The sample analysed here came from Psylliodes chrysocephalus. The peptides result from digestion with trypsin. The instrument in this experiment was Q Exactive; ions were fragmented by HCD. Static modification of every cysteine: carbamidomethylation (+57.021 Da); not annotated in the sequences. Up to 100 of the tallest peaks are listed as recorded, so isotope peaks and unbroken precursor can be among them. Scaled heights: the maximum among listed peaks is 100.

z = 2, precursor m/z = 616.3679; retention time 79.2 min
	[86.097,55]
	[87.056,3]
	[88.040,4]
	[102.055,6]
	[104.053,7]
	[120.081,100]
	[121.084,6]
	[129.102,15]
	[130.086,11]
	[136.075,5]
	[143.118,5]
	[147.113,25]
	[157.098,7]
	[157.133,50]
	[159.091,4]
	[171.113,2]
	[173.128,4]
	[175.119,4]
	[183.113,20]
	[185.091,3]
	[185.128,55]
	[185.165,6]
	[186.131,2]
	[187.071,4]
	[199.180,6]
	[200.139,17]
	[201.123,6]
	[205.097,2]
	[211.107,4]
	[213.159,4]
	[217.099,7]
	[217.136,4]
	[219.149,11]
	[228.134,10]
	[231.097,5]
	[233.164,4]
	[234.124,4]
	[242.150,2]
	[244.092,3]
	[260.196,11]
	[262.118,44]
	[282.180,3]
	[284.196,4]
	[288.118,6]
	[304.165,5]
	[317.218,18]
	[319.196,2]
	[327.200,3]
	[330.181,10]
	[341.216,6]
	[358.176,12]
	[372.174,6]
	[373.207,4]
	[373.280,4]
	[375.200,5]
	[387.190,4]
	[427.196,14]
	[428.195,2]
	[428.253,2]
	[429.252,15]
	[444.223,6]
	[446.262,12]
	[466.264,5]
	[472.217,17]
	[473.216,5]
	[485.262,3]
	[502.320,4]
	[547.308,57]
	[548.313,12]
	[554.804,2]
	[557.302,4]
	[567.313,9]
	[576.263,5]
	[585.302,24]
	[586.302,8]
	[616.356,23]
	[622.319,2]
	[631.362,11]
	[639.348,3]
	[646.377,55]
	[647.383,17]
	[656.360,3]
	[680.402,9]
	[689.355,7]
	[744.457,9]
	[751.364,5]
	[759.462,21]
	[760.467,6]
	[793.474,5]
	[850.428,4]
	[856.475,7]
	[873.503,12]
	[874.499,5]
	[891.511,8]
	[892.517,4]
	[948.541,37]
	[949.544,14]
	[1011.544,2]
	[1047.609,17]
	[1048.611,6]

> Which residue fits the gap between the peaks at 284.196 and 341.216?
The residue matching the gap of 57.020 is glycine (G), residue mass 57.021.

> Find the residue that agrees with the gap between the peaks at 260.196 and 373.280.
The residue mass of leucine or isoleucine (L/I) is 113.084, which matches the gap of 113.084.

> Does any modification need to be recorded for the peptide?
No modifications to list.

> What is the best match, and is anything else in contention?
ALVGFIEELIK
Estimated confidence: 99%

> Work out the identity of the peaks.
ion	m/z
imm. L/I	86.097
imm. E	102.055
imm. F	120.081
imm. F 13C	121.084
y1-H2O	129.102
y1-NH3	130.086
y1	147.113
internal-VG	157.098
a2	157.133
b2	185.128
internal-LV-CO	185.165
b2 13C	186.131
internal-GF	205.097
internal-LV	213.159
y2	260.196
b3	284.196
internal-VGF	304.165
b4	341.216
internal-IEE	372.174
y3	373.280
y7++	446.262
y8-NH3++	466.264
internal-IEEL	485.262
y4	502.320
y5	631.362
y6	744.457
y7-H2O	873.503
y7-H2O 13C	874.499
y7	891.511
y7 13C	892.517
y8	948.541
y8 13C	949.544
y9	1047.609
y9 13C	1048.611

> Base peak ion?
The peak at m/z 120.081 comes from imm. F, that is, the immonium ion of phenylalanine.